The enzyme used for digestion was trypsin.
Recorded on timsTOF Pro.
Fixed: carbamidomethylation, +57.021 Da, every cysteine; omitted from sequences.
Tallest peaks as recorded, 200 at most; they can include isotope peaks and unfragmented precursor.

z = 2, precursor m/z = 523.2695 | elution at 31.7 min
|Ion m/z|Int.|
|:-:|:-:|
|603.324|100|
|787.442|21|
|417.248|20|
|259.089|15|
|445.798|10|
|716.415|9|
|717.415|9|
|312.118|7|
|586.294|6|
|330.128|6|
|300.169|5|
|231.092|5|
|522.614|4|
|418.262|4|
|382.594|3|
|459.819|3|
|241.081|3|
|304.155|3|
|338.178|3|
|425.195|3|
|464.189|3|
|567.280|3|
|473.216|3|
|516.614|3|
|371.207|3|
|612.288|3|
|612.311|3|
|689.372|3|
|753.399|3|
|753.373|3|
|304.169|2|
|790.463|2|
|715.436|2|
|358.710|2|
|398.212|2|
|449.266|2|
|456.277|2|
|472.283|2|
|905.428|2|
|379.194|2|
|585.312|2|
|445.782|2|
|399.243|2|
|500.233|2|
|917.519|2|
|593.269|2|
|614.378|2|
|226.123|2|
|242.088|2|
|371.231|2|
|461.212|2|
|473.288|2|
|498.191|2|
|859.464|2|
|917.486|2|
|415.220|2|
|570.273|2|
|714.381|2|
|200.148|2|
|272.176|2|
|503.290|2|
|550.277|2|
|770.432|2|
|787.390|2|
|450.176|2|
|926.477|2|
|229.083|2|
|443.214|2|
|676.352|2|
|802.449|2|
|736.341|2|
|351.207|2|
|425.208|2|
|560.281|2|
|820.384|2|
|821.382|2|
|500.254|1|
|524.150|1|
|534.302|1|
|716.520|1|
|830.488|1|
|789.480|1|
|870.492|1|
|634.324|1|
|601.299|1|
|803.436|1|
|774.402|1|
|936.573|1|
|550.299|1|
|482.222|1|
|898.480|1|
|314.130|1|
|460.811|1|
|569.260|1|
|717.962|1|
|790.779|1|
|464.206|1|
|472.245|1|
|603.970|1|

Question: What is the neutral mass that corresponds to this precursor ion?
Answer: From (m/z − 1.00728) × 2 we get 1044.524 Da.

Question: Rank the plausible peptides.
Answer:
- EEAIWIER (confidence 99%)

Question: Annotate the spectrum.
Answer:
b2-18	241.08
b2	259.09
int IW-28	272.18
int IW	300.17
b3-18	312.12
b3	330.13
y5^2+	358.71
int AIW	371.21
a4	415.22
y3	417.25
b4-18	425.21
b4	443.21
int EAIW	500.25
y4-18	585.31
y4-17	586.29
y4	603.32
y5	716.42
y6-17	770.43
y6	787.44
y7-18	898.48

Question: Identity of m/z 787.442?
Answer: The peak at m/z 787.442 is assigned to y6, which represents the last 6 residues (AIWIER), charge 1+.

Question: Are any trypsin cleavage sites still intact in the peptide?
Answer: No missed sites.

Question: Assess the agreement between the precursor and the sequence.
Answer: The calculated value is m/z 523.2693, and the resulting error is +0.4 ppm.